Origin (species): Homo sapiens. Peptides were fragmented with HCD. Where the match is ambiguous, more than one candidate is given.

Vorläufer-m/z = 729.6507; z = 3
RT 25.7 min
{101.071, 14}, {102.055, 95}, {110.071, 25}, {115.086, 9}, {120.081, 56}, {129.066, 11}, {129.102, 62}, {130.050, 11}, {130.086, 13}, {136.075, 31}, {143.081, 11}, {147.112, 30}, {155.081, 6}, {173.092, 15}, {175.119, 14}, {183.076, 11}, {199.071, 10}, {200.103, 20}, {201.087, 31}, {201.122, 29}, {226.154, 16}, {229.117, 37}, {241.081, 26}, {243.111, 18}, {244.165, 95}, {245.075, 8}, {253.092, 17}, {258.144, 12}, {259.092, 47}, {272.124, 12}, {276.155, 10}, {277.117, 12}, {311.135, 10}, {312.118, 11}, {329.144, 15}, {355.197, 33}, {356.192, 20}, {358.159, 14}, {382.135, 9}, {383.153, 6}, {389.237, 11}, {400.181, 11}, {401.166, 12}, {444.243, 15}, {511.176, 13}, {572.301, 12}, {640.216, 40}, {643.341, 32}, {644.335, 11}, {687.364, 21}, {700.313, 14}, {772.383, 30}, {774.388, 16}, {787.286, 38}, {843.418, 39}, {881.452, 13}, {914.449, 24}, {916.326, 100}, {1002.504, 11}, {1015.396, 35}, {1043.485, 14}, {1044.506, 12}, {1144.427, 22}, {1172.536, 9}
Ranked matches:
#1 HDEEEFEVEEAAEAQAEPK	near certain
Modified residues: none
Chemical formula: C92H135N23O39
Precursor error: +0.7 ppm
Explained intensity: 82%
Organism: Homo sapiens
Measured neutral mass: 2185.930 Da
Stretches of unproven order: H1-D2, A16-E17
Annotated peaks:
m/z 101.071: imm. Q
m/z 102.055: imm. E
m/z 110.071: imm. H
m/z 115.086: int(AA-CO)
m/z 120.081: imm. F
m/z 129.102: y1-H2O
m/z 130.086: y1-NH3
m/z 143.081: int(AA)
m/z 147.112: y1
m/z 173.092: int(EA-CO)
m/z 183.076: int(EA-H2O)
m/z 200.103: int(AQ)
m/z 201.087: int(EA)
m/z 201.122: int(EV-CO)
m/z 226.154: y2-H2O
m/z 229.117: int(EV)
m/z 241.081: int(EE-H2O)
m/z 244.165: y2
m/z 245.075: int(DE)
m/z 253.092: b2
m/z 259.092: int(EE)
m/z 272.124: int(EAA)
m/z 277.117: int(EF)
m/z 311.135: int(EAQ-H2O)
m/z 329.144: int(EAQ)
m/z 355.197: y3-H2O
m/z 358.159: int(EVE)
m/z 382.135: b3
m/z 400.181: int(AEAQ)
m/z 401.166: int(EEAA)
m/z 444.243: y4
m/z 511.176: b4
m/z 572.301: y5
m/z 640.216: b5
m/z 643.341: y6
m/z 772.383: y7
m/z 787.286: b6
m/z 843.418: y8
m/z 914.449: y9
m/z 916.326: b7
m/z 1015.396: b8
m/z 1043.485: y10
m/z 1144.427: b9
m/z 1172.536: y11